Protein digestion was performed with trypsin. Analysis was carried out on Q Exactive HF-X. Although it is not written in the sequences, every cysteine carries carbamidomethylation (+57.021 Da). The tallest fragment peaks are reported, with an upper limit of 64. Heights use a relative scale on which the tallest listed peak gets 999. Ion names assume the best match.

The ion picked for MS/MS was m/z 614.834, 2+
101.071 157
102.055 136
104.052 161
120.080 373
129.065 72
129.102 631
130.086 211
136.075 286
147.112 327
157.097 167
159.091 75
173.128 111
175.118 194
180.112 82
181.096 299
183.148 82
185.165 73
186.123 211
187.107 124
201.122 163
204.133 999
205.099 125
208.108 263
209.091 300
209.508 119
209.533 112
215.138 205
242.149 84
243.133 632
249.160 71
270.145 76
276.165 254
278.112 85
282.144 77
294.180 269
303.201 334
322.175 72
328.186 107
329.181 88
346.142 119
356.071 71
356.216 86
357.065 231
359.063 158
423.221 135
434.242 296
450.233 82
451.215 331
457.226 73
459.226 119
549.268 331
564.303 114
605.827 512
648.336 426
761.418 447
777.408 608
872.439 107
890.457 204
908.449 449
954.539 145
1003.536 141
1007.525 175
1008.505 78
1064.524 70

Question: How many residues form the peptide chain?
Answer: Residues: 11.

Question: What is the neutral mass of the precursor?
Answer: Mass (neutral) 1227.653 Da, computed as (m/z − 1.00728) × 2.

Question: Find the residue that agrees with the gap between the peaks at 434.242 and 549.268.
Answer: The separation is 115.026, consistent with aspartate (D) at residue mass 115.027.

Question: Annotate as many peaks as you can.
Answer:
m/z 147.112: y1
m/z 204.133: y2
m/z 303.201: y3
m/z 434.242: y4
m/z 549.268: y5
m/z 648.336: y6
m/z 761.418: y7
m/z 890.457: y8
m/z 1003.536: y9
m/z 129.102: y1-H2O
m/z 130.086: y1-NH3
m/z 186.123: y2-H2O
m/z 187.107: y2-NH3
m/z 208.108: b2-H2O
m/z 209.091: b2-NH3
m/z 322.175: b3-NH3
m/z 450.233: b4-H2O
m/z 451.215: b4-NH3
m/z 564.303: b5-NH3
m/z 777.408: b7-H2O
m/z 908.449: b8-H2O
m/z 1007.525: b9-H2O
m/z 1008.505: b9-NH3
m/z 101.071: a1
m/z 605.827: precursor-H2O 2+
m/z 157.097: int(VG)
m/z 215.138: int(LE-CO)
m/z 243.133: int(LE)
m/z 328.186: int(LVD)
m/z 346.142: int(VDM)
m/z 356.216: int(LEL)
m/z 457.226: int(ELVD)
m/z 459.226: int(LVDM)
m/z 102.055: Imm-E
m/z 104.052: Imm-M

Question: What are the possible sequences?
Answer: {"QPLELVDMVGK": "almost certain"}

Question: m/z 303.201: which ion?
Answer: m/z 303.201: y3, the last 3 residues (VGK), charge 1+.

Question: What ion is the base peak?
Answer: The peak at m/z 204.133 is y2: the last 2 residues (GK), charge 1+.

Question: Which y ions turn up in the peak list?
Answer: y1, y2, y3, y4, y5, y6, y7, y8 and y9.

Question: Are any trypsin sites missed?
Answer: None present.